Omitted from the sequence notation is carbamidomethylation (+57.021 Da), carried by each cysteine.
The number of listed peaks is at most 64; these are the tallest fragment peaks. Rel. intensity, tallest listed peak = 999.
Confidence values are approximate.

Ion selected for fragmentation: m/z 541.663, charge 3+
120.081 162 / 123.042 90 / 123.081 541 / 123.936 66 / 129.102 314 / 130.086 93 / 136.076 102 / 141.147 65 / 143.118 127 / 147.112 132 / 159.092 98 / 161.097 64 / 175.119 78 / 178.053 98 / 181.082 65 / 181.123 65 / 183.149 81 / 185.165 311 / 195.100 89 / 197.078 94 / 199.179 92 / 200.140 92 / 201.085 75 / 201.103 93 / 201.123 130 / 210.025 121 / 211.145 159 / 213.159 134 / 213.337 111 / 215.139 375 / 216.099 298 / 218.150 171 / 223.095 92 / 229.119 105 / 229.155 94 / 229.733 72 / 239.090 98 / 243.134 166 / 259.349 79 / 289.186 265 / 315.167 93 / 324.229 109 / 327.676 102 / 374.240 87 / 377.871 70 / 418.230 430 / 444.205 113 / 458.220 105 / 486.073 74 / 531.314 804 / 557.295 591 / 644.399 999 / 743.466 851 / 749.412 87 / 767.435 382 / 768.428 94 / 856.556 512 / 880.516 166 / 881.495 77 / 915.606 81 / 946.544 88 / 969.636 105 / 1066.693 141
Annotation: 147.112 = y1 +K, 218.150 = y2 +A, 289.186 = y3 +A, 418.230 = y4 +E, 531.314 = y5 +I, 644.399 = y6 +L, 743.466 = y7 +V, 856.556 = y8 +L, 969.636 = y9 +L, 1066.693 = y10 +P, 243.134 = b2 +LE, 458.220 = b4 +TN, 557.295 = b5 +V, 767.435 = b7 +PL, 880.516 = b8 +L, 129.102 = y1-H2O, 130.086 = y1-NH3, 200.140 = y2-H2O, 201.123 = y2-NH3, 201.103 = y4-NH3++, 749.412 = b7-H2O, 215.139 = a2, 183.149 = internal PL-CO, 185.165 = internal LV-CO, 211.145 = internal PL, 213.159 = internal LV, 216.099 = internal TN, 315.167 = internal TNV, 324.229 = internal PLL
Best candidate: LETNVPLLVLIEAAK, probability 99%
Molecular formula: C75H131N17O22 | Theoretical neutral mass: 1621.9655 Da | Share of listed intensity explained: 70% | Order taken from the database: L1-E2, T3-N4

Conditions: Taxonomy: Homo sapiens. Experimental condition: material: lung tissue; clinical group: lung adenocarcinoma tumor; method: nanoLC-MS/MS, Q Exactive Plus, data-dependent, label-free. Fragmentation method: HCD.